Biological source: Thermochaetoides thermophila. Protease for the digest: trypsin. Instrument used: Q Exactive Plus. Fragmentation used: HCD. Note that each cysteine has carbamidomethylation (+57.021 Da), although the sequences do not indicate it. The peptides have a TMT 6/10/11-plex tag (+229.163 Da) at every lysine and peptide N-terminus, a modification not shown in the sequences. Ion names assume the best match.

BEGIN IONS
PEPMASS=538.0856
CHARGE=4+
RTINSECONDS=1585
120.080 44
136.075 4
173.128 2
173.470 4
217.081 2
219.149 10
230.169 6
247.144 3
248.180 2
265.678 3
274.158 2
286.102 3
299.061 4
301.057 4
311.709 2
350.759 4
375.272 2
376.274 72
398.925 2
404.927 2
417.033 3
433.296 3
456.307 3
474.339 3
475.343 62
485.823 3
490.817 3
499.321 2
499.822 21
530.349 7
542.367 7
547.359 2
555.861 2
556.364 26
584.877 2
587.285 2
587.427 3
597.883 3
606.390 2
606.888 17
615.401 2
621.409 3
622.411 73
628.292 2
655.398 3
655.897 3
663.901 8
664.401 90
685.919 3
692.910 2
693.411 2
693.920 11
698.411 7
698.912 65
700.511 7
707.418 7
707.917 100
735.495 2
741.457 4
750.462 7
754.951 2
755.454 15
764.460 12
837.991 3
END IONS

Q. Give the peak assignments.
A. 376.274 (y1 +K), 475.343 (y2 +V), 622.411 (y3 +F), 311.709 (y3^2+), 735.495 (y4 +I), 587.427 (b1 +K), 700.511 (b2 +I), 350.759 (b2^2+), 456.307 (b5^2+ +PGG), 499.822 (b6^2+ +S), 556.364 (b7^2+ +L), 606.888 (b8^2+ +T), 664.401 (b9^2+ +D), 707.917 (b10^2+ +S), 764.460 (b11^2+ +I), 837.991 (b12^2+ +F), 490.817 (b6-H2O^2+), 547.359 (b7-H2O^2+), 597.883 (b8-H2O^2+), 655.398 (b9-H2O^2+), 698.912 (b10-H2O^2+), 755.454 (b11-H2O^2+), 217.081 (internal TD), 219.149 (internal FV-CO), 247.144 (internal FV), 120.080 (imm(F)), 230.169 (intact tag), 655.897 (b9-H2O^2+ isotope)

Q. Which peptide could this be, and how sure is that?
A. KIPGGSLTDSIFVK
Posterior probability: 99%

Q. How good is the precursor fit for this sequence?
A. From the calculated m/z, 538.0854, an error of +0.3 ppm follows.

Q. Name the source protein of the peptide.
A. T-complex protein 1 subunit eta (CTHT_0018870, G0S2X8, Chaetomium thermophilum), residues 222 to 235.

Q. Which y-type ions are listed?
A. y1, y2, y3 and y4.